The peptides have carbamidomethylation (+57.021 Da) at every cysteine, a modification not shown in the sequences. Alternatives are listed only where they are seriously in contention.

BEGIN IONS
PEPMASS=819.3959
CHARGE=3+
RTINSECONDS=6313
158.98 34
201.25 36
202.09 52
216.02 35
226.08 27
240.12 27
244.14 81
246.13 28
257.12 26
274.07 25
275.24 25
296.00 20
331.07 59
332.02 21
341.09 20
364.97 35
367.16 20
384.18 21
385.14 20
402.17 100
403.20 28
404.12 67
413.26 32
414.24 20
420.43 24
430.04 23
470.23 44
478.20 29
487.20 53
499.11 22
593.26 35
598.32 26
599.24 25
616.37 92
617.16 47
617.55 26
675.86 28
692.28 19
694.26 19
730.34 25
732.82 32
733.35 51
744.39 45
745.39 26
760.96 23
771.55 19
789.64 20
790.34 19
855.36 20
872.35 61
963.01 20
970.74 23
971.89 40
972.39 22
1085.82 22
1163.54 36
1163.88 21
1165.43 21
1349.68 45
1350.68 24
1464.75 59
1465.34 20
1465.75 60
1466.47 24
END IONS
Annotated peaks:
mz,ion
402.17,b4
616.37,y6
404.12,y4
872.35,y8
1464.75,y12
733.35,y12²⁺
1349.68,y11
744.39,y7
971.89,y16²⁺
1163.54,y10
246.13,y2
403.20,b4 iso1
598.32,y6-H2O
745.39,y7 iso1
1350.68,y11 iso1
1085.82,y18²⁺
384.18,b4-H2O
855.36,y8-NH3
789.64,y13²⁺
Top hit: ASQDISNYLN(deam)WYQQKPDGTVK
Confidence: fairly confident
Lower-ranked matches: ASQDISNYLNWYQ(deam)QKPDGTVK (doubtful)
The site of the modification is ambiguous.
Mods: deamidation on N10
Elemental formula: C109H162N28O37
Matched intensity: 38%
Bond coverage: 12 of 20
Neutral mass: 2455.166 Da

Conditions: The sample originates from Mus musculus. The peptides come from proteins digested with trypsin. The fragment scans are low resolution (about ±0.5 m/z).